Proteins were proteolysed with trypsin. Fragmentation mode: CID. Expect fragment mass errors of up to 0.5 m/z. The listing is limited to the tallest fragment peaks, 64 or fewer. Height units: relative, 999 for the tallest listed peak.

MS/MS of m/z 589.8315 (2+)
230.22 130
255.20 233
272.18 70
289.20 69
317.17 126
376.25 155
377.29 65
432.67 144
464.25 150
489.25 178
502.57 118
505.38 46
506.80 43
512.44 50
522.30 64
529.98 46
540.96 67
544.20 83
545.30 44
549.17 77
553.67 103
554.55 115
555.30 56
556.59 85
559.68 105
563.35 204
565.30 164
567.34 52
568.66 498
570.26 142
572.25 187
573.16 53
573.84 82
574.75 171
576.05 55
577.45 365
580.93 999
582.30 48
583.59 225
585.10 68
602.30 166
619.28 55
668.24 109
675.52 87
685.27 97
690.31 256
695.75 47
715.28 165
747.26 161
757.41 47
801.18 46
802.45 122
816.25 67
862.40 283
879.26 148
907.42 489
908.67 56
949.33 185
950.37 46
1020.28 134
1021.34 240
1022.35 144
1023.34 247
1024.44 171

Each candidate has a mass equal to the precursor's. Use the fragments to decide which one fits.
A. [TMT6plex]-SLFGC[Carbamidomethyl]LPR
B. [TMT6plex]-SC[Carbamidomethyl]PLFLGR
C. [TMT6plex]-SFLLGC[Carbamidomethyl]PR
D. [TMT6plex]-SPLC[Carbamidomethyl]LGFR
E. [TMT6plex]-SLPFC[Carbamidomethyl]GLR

[TMT6plex]-SFLLGC[Carbamidomethyl]PR, listed as C. How many b and y ions match? 7 for A, 3 for B, 12 for C, 2 for D and 3 for E.

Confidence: very strong, 99%
Annotated peaks:
mz,ion
255.20,y2-NH3
272.18,y2
289.20,a1
317.17,b1
464.25,b2
489.25,y4
577.45,b3
580.93,prec-H2O(2+)
585.10,y5-NH3
602.30,y5
690.31,b4
715.28,y6
747.26,b5
862.40,y7
907.42,b6